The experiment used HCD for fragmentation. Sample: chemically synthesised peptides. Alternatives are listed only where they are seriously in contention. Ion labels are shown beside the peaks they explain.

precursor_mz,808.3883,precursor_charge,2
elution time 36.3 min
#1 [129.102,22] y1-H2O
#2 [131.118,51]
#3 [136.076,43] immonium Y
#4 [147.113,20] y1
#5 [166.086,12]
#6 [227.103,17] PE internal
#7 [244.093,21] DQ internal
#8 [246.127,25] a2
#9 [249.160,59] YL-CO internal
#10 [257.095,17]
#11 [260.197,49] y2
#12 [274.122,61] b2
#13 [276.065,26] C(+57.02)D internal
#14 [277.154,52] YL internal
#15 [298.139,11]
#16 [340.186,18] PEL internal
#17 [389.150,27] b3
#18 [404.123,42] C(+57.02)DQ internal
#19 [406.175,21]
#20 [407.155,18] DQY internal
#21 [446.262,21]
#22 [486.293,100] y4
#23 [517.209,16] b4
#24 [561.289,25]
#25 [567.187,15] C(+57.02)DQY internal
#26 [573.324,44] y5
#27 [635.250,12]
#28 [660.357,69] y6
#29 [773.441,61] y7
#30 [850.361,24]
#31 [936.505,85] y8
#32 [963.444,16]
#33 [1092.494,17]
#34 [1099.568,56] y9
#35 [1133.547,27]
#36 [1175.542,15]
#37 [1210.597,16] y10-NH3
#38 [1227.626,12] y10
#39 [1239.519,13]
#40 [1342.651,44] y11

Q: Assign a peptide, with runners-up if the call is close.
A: LC(+57.02)DQYYLSSPELK
Estimated confidence: confident

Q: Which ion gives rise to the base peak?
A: For m/z 486.293, the assignment is y4: the last 4 residues (PELK), charge 1+.